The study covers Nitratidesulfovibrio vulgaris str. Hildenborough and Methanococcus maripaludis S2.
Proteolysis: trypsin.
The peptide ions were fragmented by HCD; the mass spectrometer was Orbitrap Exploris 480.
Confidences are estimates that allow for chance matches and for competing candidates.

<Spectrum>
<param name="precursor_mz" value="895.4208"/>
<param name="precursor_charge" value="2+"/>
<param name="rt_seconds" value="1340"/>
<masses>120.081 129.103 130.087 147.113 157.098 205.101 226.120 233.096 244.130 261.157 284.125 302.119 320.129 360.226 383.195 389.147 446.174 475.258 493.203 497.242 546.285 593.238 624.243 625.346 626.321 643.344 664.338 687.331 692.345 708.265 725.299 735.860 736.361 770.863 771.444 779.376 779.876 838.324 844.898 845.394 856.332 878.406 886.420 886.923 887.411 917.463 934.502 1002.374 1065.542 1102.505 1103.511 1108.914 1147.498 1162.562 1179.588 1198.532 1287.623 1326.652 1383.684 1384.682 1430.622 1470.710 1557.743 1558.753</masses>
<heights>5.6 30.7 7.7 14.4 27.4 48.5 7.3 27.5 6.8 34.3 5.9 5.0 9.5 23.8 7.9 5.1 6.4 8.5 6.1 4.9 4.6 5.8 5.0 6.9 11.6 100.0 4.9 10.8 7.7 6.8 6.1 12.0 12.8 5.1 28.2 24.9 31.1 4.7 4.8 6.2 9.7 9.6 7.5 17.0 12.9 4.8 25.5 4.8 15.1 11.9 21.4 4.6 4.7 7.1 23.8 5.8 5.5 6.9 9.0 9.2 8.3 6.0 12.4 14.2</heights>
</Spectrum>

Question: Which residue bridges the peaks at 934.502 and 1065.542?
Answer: Subtraction gives 131.040, which matches the residue mass of methionine (M) (131.040).

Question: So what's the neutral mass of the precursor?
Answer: M = (m/z − 1.00728) × 2 = 1788.827 Da.

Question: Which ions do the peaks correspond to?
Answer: 147.113 y1 +K; 261.157 y2 +N; 360.226 y3 +V; 475.258 y4 +D; 546.285 y5 +A; 643.344 y6 +P; 771.444 y7 +K; 934.502 y8 +Y; 1065.542 y9 +M; 1179.588 y10 +N; 1326.652 y11 +F; 1383.684 y12 +G; 692.345 y12++; 1470.710 y13 +S; 735.860 y13++; 1557.743 y14 +S; 779.376 y14++; 844.898 y15++ +M; 233.096 b2 +TM; 320.129 b3 +S; 725.299 b7; 856.332 b8 +M; 1147.498 b10 +YK; 1430.622 b13 +PAD; 129.103 y1-H2O; 130.087 y1-NH3; 244.130 y2-NH3; 626.321 y6-NH3; 1162.562 y10-NH3; 770.863 y14-NH3++; 302.119 b3-H2O; 389.147 b4-H2O; 446.174 b5-H2O; 593.238 b6-H2O; 708.265 b7-NH3; 838.324 b8-H2O; 1002.374 b9-NH3; 205.101 a2; 886.420 parent-H2O++; 284.125 internal-PAD; 383.195 internal-PADV; 120.081 imm. F; 736.361 y13++ iso1; 779.876 y14++ iso1; 845.394 y15++ iso1; 1384.682 y12 iso1; 1558.753 y14 iso1

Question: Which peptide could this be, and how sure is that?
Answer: TMSSGFNMYKPADVNK
Posterior probability: 99%
Other contenders: none

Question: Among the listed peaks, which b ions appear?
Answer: b2, b3, b7, b8, b10 and b13.